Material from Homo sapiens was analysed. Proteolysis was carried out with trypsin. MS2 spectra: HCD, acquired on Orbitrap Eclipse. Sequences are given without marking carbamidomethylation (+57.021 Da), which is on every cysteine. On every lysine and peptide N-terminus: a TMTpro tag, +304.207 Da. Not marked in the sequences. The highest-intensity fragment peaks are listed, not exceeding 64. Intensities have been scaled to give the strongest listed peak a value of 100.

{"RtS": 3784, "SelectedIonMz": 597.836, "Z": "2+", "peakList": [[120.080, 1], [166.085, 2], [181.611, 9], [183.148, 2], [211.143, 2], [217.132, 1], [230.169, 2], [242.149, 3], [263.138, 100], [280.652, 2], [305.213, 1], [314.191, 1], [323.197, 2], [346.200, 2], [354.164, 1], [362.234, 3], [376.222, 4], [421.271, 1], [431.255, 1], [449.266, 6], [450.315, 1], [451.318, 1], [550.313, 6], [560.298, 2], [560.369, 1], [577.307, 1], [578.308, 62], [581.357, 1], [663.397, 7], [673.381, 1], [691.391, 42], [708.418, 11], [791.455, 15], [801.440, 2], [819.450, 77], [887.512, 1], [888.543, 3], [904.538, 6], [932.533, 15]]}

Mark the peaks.
y1 = 166.085, y2 = 263.138, y3 = 376.222, b1 = 362.234, b2 = 449.266, b3 = 578.308, b4 = 691.391, b5 = 819.450, b6 = 932.533, b2-H2O = 431.255, b3-H2O = 560.298, b4-H2O = 673.381, b5-H2O = 801.440, a2 = 421.271, a3 = 550.313, a4 = 663.397, a5 = 791.455, a6 = 904.538, int. LP-CO = 183.148, int. LP = 211.143, int. LQ = 242.149, imm(F) = 120.080, intact tag = 305.213

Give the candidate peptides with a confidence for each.
1. GSELQLPF	0.99

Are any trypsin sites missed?
It has none.

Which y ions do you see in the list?
y1, y2 and y3.